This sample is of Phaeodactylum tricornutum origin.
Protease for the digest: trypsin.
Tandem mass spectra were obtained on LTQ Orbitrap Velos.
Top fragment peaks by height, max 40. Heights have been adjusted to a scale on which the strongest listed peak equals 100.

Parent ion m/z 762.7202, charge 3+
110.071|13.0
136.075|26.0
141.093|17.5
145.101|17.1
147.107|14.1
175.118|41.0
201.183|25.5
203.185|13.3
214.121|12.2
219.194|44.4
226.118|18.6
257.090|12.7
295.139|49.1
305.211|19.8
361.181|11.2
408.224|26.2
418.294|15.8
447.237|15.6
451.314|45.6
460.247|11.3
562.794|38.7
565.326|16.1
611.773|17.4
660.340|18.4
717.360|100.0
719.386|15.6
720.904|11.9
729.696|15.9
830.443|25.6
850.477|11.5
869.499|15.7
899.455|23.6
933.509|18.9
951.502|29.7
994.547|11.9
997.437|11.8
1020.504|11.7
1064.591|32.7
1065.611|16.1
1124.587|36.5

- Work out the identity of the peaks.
  175.118 is y1, 226.118 is int(PQ), 305.211 is whole tag, 447.237 is y4, 562.794 is y12-H3PO4(2+), 565.326 is b2, 611.773 is y12(2+), 660.340 is y7, 717.360 is y8, 830.443 is y9, 850.477 is b5, 899.455 is y10-H3PO4, 933.509 is b6-H2O, 951.502 is b6, 997.437 is y10, 1064.591 is b7, 1124.587 is y12-H3PO4

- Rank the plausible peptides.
  (itraq8)-M(ox)LLDGTLPQS(ph)IGGGVGQSR - 99%

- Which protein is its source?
  Aminoacyl-transfer RNA synthetases class-II family profile domain-containing protein (PHATRDRAFT_44902, B7FW24), residues 308 to 326.

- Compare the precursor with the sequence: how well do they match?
  Error in ppm: -0.3 (calculated m/z 762.7204).